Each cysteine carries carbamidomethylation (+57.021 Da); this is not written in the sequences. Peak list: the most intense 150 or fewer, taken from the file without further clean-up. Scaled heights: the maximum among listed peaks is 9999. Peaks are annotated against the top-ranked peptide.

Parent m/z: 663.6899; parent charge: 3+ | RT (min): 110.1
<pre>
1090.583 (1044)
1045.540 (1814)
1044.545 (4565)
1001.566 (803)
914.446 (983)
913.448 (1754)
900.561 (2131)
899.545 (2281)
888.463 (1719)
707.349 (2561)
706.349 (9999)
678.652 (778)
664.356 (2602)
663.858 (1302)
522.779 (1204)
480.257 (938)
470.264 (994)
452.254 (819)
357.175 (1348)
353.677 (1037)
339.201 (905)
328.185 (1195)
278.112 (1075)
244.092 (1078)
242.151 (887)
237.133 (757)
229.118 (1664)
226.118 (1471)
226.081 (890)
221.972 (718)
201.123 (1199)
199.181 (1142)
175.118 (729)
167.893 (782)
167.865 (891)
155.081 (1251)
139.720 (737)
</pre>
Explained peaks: 155.081 -> int PG | 175.118 -> y1 | 226.081 -> b2-H2O | 226.118 -> int QP | 242.151 -> int GAL | 244.092 -> b2 | 339.201 -> int PGAL | 353.677 -> y6++ | 357.175 -> b3 | 452.254 -> b4-H2O | 470.264 -> b4 | 480.257 -> y4 | 522.779 -> y10++ | 706.349 -> y6 | 707.349 -> y6 isotope | 1044.545 -> y10 | 1045.540 -> y10 isotope
Sequence: ENIIIFSQPGALPESAFR
Estimated confidence: 0.90
Modifications: none | Formula: C91H141N23O27 | Cleavages seen: 7 of 17 | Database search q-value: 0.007 | Precursor neutral mass: 1988.048 Da

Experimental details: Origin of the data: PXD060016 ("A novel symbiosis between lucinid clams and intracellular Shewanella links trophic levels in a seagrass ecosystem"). Sample conditions: organism: Loripes orbiculatus with symbionts (Candidatus Thiodiazotropha taylori, Shewanella sp.); material: gill tissue; setting: intertidal seagrass sediment. Proteolytic enzyme: trypsin. Fragmentation by HCD; spectra measured on Q Exactive HF.